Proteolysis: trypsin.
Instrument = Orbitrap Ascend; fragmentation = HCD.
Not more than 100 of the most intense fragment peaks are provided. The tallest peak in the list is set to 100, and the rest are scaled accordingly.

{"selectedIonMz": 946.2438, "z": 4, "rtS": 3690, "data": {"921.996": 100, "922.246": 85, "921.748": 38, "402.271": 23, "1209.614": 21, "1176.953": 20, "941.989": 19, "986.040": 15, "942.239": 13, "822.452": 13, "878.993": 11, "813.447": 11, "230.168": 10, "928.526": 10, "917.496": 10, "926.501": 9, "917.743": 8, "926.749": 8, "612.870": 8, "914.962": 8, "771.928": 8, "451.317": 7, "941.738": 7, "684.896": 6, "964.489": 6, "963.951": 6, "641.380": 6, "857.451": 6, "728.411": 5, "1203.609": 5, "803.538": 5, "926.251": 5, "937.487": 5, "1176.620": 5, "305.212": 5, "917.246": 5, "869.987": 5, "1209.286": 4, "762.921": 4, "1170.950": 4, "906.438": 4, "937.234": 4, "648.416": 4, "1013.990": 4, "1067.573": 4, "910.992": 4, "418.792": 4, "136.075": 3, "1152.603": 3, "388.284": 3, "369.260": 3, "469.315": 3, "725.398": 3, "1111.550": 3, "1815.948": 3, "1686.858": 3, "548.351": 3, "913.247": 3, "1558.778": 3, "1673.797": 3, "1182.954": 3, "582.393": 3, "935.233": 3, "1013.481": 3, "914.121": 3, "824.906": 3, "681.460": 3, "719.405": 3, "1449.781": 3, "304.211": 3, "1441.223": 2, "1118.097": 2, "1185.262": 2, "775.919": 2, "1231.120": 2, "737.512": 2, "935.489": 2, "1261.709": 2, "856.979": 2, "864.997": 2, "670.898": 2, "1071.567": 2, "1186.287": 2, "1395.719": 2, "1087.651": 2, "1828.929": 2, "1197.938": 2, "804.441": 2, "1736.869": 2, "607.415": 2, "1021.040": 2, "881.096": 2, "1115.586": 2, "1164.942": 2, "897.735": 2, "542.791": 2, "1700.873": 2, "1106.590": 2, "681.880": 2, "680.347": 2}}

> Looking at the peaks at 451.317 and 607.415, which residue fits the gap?
The gap amounts to 156.098; the matching residue is arginine (R) at residue mass 156.101.

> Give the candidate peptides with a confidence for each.
[+304.2071]-K[+304.2071]VTGTEGSSSTLVDYTSTSSTGGS[+79.9663]PVRK[+304.2071]
How sure: probable
Competing matches: -

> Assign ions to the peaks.
ion	m/z
imm. Y	136.075
y2 2+	304.211
cleaved tag	305.212
b1 2+	369.260
y4 2+	402.271
b2 2+	418.792
y1	451.317
b3 2+	469.315
y7 2+	542.791
b5 2+	548.351
y2	607.415
b6 2+	612.870
b7 2+	641.380
y10 2+	680.347
y11-H3PO4 2+	681.880
b8 2+	684.896
b9-H2O 2+	719.405
y12-H3PO4 2+	725.398
b9 2+	728.411
b1	737.512
b10-H2O 2+	762.921
b10 2+	771.928
y13-H3PO4 2+	775.919
y4	803.538
b11-H2O 2+	813.447
b11 2+	822.452
y13 2+	824.906
y14-H3PO4 2+	857.451
b12-H2O 2+	869.987
b12 2+	878.993
y14 2+	906.438
y15-H3PO4 2+	914.962
precursor-H3PO4 4+	921.748
precursor-H3PO4 4+ M+1	921.996
precursor-H3PO4 4+ M+2	922.246
b13 2+	928.526
precursor-H2O 4+	941.738
precursor-NH3 4+	941.989
precursor-NH3 4+ M+1	942.239
y15 2+	963.951
y16-H3PO4 2+	964.489
b14 2+	986.040
y16 2+	1013.481
y16 2+ M+1	1013.990
y17-H3PO4 2+	1021.040
b15 2+	1067.573
y18-H3PO4 2+	1071.567
y8-H3PO4	1087.651
y18-H2O 2+	1111.550
b16 2+	1118.097
b17-H2O 2+	1152.603
b18-NH3 2+	1203.609
y10-H3PO4	1261.709
b24-H3PO4 2+	1441.223
y12-H3PO4	1449.781
y15-H3PO4	1828.929

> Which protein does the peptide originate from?
E3 ubiquitin-protein ligase RBBP6 (RBBP6, Q7Z6E9, Homo sapiens), residues 1254 to 1281 (shared; other genes: 1).

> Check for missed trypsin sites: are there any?
2, on the C-terminal side of K1 and R27.